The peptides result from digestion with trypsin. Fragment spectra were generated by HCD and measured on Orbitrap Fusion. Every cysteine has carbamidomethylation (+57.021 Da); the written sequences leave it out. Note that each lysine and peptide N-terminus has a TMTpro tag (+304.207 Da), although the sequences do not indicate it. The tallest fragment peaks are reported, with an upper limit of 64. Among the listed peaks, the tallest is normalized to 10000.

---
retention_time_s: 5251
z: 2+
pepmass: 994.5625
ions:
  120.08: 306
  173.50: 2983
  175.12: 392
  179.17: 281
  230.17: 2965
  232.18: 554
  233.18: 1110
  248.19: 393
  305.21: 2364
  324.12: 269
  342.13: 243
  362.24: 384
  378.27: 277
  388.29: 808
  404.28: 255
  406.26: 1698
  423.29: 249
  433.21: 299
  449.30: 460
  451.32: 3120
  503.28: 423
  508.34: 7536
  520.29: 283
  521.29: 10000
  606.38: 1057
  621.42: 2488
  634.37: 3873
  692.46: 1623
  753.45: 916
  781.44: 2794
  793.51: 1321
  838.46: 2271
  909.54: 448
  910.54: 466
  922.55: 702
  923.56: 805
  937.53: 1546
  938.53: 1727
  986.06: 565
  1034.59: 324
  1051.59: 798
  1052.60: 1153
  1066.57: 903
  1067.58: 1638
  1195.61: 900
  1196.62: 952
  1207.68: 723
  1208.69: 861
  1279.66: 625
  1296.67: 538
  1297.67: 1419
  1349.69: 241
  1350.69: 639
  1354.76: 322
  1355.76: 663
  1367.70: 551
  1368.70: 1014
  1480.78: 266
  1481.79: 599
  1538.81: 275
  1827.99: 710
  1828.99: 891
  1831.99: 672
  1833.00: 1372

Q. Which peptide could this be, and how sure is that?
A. TDIFGVEETAIGK, probability 0.99

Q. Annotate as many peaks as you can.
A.
  120.08 imm. F
  305.21 tag ion
  378.27 a1
  406.26 b1
  433.21 int(DIFG)
  451.32 y1
  503.28 b2-18
  508.34 y2
  521.29 b2
  606.38 a3
  621.42 y3
  634.37 b3
  692.46 y4
  753.45 a4
  781.44 b4
  793.51 y5
  838.46 b5
  909.54 a6
  910.54 a6 isotope
  922.55 y6
  923.56 y6 isotope
  937.53 b6
  938.53 b6 isotope
  986.06 prec-17^2+
  1051.59 y7
  1066.57 b7
  1195.61 b8
  1196.62 b8 isotope
  1207.68 y9
  1208.69 y9 isotope
  1296.67 b9
  1349.69 b10-18
  1354.76 y10
  1367.70 b10
  1480.78 b11

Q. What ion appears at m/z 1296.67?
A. The annotation at m/z 1296.67 is b9, which stands for the first 9 residues (TDIFGVEET), charge 1+.

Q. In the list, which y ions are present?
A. y1, y2, y3, y4, y5, y6, y7, y9 and y10.

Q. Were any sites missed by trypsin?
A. It has none.

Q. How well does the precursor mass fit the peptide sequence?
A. Compared with the calculated m/z (994.5634), the error amounts to -0.9 ppm.